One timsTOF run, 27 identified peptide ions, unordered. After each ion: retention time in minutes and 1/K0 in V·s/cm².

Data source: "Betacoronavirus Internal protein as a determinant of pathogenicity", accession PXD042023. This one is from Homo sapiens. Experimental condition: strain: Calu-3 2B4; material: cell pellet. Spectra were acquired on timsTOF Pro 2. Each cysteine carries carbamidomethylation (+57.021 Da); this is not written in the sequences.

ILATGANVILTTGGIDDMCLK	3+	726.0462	47.8	1.035
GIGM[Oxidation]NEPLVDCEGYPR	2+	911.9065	33.0	1.105
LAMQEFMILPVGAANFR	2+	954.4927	55.1	1.160
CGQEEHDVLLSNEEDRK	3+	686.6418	17.4	0.913
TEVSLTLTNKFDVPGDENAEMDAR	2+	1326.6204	40.8	1.352
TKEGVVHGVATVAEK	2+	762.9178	14.6	1.017
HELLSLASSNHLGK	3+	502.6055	25.3	0.851
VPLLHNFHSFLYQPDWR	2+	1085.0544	43.6	1.251
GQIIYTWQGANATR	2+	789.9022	33.6	1.022
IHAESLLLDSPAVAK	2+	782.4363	35.4	1.090
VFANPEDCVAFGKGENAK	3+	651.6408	29.7	0.925
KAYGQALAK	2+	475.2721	6.4	0.815
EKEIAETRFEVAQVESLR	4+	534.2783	34.1	0.848
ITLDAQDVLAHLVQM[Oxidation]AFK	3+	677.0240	55.4	0.953
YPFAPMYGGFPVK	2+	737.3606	44.9	1.002
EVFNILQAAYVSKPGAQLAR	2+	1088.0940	44.1	1.307
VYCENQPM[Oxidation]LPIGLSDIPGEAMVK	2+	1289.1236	48.7	1.339
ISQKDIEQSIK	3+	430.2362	23.2	0.770
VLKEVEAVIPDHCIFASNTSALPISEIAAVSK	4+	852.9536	48.8	1.064
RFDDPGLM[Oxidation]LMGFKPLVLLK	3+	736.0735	50.2	1.068
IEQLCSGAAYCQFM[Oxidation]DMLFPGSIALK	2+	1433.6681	54.6	1.400
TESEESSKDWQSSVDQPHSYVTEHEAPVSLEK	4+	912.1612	31.4	1.099
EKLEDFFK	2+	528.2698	32.9	0.870
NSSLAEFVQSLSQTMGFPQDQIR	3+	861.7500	56.5	1.037
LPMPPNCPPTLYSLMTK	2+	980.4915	47.4	1.178
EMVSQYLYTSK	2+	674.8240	32.0	0.977
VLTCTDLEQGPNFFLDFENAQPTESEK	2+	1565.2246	51.5	1.451